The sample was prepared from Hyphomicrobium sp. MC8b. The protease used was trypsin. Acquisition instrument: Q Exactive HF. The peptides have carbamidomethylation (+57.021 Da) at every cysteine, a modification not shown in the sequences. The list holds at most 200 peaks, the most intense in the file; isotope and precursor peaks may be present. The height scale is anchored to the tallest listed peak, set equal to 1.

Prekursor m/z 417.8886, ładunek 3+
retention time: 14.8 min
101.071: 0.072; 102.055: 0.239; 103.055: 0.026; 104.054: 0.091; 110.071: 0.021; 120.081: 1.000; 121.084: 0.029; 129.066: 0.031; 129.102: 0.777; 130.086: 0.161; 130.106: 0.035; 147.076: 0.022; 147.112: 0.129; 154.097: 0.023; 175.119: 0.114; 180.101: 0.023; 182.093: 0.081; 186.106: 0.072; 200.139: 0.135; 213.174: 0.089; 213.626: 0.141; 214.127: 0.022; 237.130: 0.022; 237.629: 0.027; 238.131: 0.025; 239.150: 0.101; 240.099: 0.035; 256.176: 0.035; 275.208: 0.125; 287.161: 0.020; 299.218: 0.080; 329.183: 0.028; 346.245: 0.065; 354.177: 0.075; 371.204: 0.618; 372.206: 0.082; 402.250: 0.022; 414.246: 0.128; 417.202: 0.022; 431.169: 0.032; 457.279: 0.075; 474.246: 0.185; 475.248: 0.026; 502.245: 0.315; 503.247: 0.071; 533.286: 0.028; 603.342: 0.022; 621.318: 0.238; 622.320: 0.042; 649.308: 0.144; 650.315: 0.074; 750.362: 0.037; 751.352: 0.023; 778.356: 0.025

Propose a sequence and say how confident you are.
1) VRDMFEQAKK: almost certain, 99%

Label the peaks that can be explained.
m/z 101.071: imm Q
m/z 102.055: imm E
m/z 104.054: imm M
m/z 120.081: b2-NH3++
m/z 129.102: y1-H2O
m/z 130.086: y1-NH3
m/z 130.106: y1-H2O isotope
m/z 147.112: y1
m/z 186.106: b3++
m/z 200.139: int(AK)
m/z 239.150: b2-NH3
m/z 256.176: b2
m/z 275.208: y2
m/z 346.245: y3
m/z 354.177: b3-NH3
m/z 371.204: b3
m/z 372.206: b3 isotope
m/z 457.279: y4-NH3
m/z 474.246: a4
m/z 475.248: a4 isotope
m/z 502.245: b4
m/z 503.247: b4 isotope
m/z 603.342: y5
m/z 621.318: a5
m/z 622.320: a5 isotope
m/z 649.308: b5
m/z 650.315: b5 isotope
m/z 750.362: a6
m/z 778.356: b6

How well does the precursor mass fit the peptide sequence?
From the calculated m/z, 417.8887, an error of -0.1 ppm follows.

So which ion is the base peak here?
m/z 120.081 corresponds to b2-NH3++, i.e. the first 2 residues (VR), charge 2+ after loss of ammonia.

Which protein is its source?
ATP-dependent zinc metalloprotease FtsH (ftsH, A0A1I7MZQ3, Hyphomicrobium facile), residues 241 to 250; number of other genes with the same peptide: 1.

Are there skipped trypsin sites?
Yes, 2: after R2 and K9.